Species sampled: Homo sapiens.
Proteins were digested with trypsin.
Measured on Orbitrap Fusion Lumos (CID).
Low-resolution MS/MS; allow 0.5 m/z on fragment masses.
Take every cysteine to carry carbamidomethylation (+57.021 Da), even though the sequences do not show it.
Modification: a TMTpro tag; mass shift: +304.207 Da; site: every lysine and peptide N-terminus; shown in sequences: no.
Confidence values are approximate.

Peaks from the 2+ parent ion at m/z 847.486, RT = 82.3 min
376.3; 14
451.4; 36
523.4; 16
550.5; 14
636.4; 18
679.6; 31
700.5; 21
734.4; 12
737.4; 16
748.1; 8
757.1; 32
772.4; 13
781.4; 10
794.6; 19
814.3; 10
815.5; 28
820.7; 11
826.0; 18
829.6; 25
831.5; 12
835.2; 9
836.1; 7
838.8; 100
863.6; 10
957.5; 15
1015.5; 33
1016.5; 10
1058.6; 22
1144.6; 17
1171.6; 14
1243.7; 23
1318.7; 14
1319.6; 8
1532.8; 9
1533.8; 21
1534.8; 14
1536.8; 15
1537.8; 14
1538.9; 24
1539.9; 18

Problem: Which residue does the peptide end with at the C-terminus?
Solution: Lysine, symbol K.

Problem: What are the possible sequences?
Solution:
* AFLTYDEVK	high

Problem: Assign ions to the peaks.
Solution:
376.3  b(1)
451.4  y(1)
523.4  b(2)
550.5  y(2)
636.4  b(3)
679.6  y(3)
737.4  b(4)
794.6  y(4)
838.8  precursor-H2O^2+
957.5  y(5)
1015.5  b(6)
1016.5  b(6) iso1
1058.6  y(6)
1144.6  b(7)
1171.6  y(7)
1243.7  b(8)
1318.7  y(8)
1319.6  y(8) iso1

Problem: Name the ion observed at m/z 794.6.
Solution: m/z 794.6, ion y(4), the last 4 residues (DEVK), charge 1+.

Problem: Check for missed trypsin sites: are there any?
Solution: No site was missed.

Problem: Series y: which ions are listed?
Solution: y1, y2, y3, y4, y5, y6, y7 and y8.

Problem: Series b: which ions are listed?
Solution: b1, b2, b3, b4, b6, b7 and b8.